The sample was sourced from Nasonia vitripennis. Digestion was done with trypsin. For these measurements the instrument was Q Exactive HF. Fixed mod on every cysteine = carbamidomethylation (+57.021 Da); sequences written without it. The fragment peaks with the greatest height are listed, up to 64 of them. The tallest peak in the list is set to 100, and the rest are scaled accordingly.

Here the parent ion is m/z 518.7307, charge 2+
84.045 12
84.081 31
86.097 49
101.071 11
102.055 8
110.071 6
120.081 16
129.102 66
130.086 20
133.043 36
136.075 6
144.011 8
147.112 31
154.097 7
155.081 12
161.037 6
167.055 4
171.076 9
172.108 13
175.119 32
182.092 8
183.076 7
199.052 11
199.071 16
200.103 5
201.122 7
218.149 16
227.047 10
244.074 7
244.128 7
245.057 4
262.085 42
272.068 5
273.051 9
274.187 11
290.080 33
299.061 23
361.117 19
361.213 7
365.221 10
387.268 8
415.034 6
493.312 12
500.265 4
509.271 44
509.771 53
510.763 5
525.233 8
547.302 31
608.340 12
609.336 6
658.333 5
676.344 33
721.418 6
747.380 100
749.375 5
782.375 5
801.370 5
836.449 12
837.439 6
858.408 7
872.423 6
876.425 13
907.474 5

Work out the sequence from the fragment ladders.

The precursor, m/z 518.7307 with charge state 2+, has neutral mass 1035.447 Da.

With water plus a proton (19.018) as the starting point, the y ladder from the C-terminus reads:
y1 175.119: +156.101 = R
y2 274.187: +99.068 = V
y3 387.268: +113.081 = L/I
y4 547.302: +160.034 = C(+57.02)
y5 676.344: +129.042 = E
y6 747.380: +71.036 = A
y7 876.425: +129.045 = E
Step from the final y ion to the whole peptide (MH+): 160.03 = C(+57.02)

The b series is read from the N-terminus and starts from a proton (1.007):
b2 290.080: +289.073 = a gap that could be C(+57.02) + E
b3 361.117: +71.037 = A

Peptide match CEAECIVR; calc. mass 1035.448 Da. The ladders do not distinguish L from I.

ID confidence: near certain, 99%
Peak labels: 175.119 = y1, 274.187 = y2, 387.268 = y3, 547.302 = y4, 676.344 = y5, 747.380 = y6, 876.425 = y7, 290.080 = b2, 361.117 = b3, 658.333 = y5-H2O, 858.408 = y7-H2O, 272.068 = b2-H2O, 133.043 = a1, 262.085 = a2, 84.045 = immonium E-H2O, 86.097 = immonium L/I, 102.055 = immonium E
Probable co-eluting peptide: QADLDKFAK (2+), giving 147.112 = y1, 200.103 = b2, 218.149 = y2, 493.312 = y4, 608.340 = y5, 721.418 = y6, 836.449 = y7